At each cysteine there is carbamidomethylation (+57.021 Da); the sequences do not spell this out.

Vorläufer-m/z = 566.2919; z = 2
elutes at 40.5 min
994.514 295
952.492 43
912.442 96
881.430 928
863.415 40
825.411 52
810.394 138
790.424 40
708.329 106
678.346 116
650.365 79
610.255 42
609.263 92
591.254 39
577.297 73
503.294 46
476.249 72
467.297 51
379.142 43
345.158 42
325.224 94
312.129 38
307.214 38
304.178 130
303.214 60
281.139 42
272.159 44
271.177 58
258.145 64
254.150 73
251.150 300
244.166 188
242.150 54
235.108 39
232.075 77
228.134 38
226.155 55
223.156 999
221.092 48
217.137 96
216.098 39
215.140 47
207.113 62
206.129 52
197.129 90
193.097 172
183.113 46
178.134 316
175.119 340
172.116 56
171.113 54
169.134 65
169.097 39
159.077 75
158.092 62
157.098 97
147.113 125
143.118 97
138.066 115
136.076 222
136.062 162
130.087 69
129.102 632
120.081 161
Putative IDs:
  HIACFSQIR | 99%
Modified residues: only the fixed ones
Monoisotopic mass: 1130.5655 Da
Share of listed intensity explained: 49%
Cleavages seen: 6 of 8
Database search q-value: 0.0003
Protein match: Metallo-beta-lactamase family protein (TDE_2403, Q73JL5)
Species: Treponema denticola
Order not shown by the fragments: S6-I8
Assignments:
223.156 a2
881.430 y7
175.119 y1
251.150 b2
994.514 y8
120.081 immonium F
810.394 y6
304.178 b3-H2O
650.365 y5
232.075 internal AC
476.249 internal FSQI
158.092 y1-NH3
207.113 internal FS-CO
271.177 y2-NH3
242.150 internal QI
503.294 y4
379.142 internal ACF
345.158 internal IAC
863.415 y7-H2O
235.108 internal FS
216.098 internal SQ

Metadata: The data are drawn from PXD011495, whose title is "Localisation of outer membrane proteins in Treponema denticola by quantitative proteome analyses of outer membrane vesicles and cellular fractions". Material from Treponema denticola ATCC 35405 was analysed. Recorded for this sample: strain: ATCC 35405. The peptides come from proteins digested with trypsin. The measurements used Q Exactive as the mass spectrometer and HCD for fragmentation.